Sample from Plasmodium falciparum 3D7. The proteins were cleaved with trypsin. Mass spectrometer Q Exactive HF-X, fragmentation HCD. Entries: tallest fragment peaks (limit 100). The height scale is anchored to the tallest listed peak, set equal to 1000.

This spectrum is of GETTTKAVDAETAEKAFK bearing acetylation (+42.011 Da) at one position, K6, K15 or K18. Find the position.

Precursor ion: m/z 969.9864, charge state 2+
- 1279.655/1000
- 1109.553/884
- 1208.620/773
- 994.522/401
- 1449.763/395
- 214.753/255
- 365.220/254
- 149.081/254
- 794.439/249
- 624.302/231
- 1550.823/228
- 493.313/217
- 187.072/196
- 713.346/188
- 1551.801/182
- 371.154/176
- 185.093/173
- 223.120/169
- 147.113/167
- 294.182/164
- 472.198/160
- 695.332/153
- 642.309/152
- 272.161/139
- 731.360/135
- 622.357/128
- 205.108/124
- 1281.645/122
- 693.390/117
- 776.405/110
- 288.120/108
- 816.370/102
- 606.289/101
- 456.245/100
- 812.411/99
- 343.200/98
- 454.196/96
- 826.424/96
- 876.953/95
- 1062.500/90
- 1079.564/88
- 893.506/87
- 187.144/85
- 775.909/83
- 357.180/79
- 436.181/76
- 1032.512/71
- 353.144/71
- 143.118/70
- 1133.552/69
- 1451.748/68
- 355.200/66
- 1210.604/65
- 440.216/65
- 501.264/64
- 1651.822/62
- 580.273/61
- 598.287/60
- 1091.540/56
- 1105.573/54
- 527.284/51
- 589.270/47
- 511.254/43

The peptide is GETTTK(ac)AVDAETAEKAFK, with the modification on K6. Modification at K6 explains y10 at 1109.553, y11 at 1208.620 and y12 at 1279.655; modification at K15 does not. When tested against y10 at 1109.553, y11 at 1208.620 and y12 at 1279.655, the placement at K6 holds and the placement at K18 does not.

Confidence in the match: 90%
Peak labels: y1 147.113, y2 294.182, y3 365.220, y4 493.313, y5 622.357, y6 693.390, y7 794.439, y9 994.522, y10 1109.553, y11 1208.620, y12 1279.655, y13 1449.763, y14 1550.823, y14^2 775.909, y15^2 826.424, y16^2 876.953, b2 187.072, b3 288.120, b7 731.360, y10-H2O 1091.540, b4-H2O 371.154, b6-H2O 642.309, b7-H2O 713.346, b8-H2O 812.411, int(TK(ac)) 272.161, int(TK(ac)A) 343.200, int(AVDA) 357.180, int(K(ac)AVD) 456.245, imm K(ac) 143.118, y14^2 M+1 776.405